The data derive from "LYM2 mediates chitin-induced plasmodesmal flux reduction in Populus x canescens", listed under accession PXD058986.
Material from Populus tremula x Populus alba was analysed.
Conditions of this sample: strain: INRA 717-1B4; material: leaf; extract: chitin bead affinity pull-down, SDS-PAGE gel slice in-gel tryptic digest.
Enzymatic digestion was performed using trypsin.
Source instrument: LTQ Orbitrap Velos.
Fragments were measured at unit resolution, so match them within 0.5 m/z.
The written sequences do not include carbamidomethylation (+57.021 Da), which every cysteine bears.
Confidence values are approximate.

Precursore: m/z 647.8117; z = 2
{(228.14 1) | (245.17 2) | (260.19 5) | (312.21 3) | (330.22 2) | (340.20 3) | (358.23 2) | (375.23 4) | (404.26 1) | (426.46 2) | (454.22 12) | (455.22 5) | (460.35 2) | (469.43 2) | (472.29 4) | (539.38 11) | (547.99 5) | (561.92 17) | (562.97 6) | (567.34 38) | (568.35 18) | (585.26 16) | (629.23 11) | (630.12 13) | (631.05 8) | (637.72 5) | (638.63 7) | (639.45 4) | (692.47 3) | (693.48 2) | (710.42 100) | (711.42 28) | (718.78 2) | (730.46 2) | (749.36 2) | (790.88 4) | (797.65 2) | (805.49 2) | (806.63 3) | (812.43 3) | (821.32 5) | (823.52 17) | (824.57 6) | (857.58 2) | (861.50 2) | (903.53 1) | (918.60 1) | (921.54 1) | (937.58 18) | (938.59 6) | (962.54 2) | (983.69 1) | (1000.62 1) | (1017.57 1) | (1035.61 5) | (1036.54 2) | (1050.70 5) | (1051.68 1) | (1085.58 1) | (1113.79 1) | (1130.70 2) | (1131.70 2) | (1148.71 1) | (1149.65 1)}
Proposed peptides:
- EDININ[Deamidated]GYDIK - good
Mods: deamidation on N6 | Precursor mass error: -0.0 ppm | Share of listed intensity explained: 61% | Bond coverage: 6 of 10 | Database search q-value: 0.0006 | Observed mass: 1293.609 Da | Residues the ladder does not order: E1-D2, N6-Y8, I10-K11
Marked peaks:
y2 260.19
b3-H2O 340.20
y3 375.23
b4-H2O 454.22
b4 472.29
b5-H2O 567.34
b5 585.26
y6-H2O 692.47
y6 710.42
y6 isotope 711.42
y7 823.52
y7 isotope 824.57
y8 937.58
y8 isotope 938.59
b9 1035.61
b9 isotope 1036.54
y9 1050.70
y9 isotope 1051.68